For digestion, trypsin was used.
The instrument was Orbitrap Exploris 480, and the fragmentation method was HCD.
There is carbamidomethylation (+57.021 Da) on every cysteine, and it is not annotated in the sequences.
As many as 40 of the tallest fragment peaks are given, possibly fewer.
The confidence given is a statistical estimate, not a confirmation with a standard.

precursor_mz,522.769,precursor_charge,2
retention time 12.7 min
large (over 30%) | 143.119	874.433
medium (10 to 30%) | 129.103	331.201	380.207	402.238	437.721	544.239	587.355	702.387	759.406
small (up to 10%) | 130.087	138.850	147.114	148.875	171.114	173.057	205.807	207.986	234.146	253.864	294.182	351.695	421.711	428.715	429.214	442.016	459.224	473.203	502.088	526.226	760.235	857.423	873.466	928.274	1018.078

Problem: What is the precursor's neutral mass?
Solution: 1043.523 Da. Working: subtract the proton mass 1.00728 from the m/z, then multiply by 2.

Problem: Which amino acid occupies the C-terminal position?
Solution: It is lysine (K).

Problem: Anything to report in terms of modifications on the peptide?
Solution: Yes, the peptide is modified: deamidation on N5.

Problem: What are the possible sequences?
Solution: GIDGN(deam)GKAPSK, probability 0.99

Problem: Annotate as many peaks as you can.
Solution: a2 = 143.12 | y9 = 874.43 | y9^2 = 437.72 | y1-H2O = 129.10 | y3 = 331.20 | y8^2 = 380.21 | y7 = 702.39 | y6 = 587.36 | y4 = 402.24 | y8 = 759.41 | y1 = 147.11 | y9-H2O^2 M+1 = 429.21 | b2 = 171.11 | y9-H2O^2 = 428.72 | y7^2 = 351.70 | y1-NH3 = 130.09 | y6^2 = 294.18 | int DG = 173.06 | y2 = 234.15

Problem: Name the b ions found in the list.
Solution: b2.

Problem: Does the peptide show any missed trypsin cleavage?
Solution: 1 altogether: after K7.

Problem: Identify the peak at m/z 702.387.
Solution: m/z 702.387 corresponds to y7, i.e. the last 7 residues (NGKAPSK), charge 1+.

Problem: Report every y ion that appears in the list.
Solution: y1, y2, y3, y4, y6, y7, y8 and y9.